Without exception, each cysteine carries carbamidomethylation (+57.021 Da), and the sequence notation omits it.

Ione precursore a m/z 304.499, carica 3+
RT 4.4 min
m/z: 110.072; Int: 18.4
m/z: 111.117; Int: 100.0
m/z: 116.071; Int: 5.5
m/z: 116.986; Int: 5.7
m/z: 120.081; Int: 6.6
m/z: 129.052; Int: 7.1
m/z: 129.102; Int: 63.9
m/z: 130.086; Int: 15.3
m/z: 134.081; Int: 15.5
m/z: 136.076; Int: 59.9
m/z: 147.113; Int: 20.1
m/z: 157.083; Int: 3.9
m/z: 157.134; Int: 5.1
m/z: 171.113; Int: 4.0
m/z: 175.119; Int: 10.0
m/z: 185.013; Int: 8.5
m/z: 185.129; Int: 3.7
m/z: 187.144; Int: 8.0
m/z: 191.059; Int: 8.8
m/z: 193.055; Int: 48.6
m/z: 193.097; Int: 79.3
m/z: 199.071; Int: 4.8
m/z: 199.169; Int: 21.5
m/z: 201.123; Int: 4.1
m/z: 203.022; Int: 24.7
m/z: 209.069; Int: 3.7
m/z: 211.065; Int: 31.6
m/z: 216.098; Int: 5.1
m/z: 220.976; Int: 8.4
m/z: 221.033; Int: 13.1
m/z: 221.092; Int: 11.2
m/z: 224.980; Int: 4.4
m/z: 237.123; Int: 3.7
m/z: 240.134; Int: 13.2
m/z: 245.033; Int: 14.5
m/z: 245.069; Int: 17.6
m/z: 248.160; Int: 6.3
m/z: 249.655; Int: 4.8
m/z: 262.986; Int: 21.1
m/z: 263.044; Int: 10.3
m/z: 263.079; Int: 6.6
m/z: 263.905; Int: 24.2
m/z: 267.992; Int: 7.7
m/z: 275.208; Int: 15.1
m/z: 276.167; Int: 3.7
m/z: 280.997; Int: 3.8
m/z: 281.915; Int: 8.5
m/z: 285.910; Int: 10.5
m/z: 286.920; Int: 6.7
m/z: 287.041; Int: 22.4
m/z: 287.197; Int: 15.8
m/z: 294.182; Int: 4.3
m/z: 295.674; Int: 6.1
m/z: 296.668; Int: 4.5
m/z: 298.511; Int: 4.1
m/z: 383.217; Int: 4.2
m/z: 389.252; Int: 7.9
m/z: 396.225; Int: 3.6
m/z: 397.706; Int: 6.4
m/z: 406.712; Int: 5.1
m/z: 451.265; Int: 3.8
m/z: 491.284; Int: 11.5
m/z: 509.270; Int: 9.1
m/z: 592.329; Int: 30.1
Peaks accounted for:
129.102,a_2
130.086,y_1-NH3
136.076,imm. Y
147.113,y_1
275.208,y_2
296.668,y_5++
397.706,y_7-H2O++
406.712,y_7++
491.284,y_4
592.329,y_5
First choice: VGYTSEKK
Est. probability: 99%
Modifications: none; Formula: C40H66N10O14; Share of listed intensity explained: 24%; Bond coverage: 5 of 7; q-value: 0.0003; Species: Salmo salar; Order not fixed by the main ion series: G2-Y3, S5-E6

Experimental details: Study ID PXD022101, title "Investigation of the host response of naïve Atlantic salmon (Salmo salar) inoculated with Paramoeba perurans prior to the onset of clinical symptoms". Source species: Salmo salar. Experimental condition: material: blood serum. Protease: trypsin. Tandem mass spectra were obtained on Q Exactive by means of HCD fragmentation.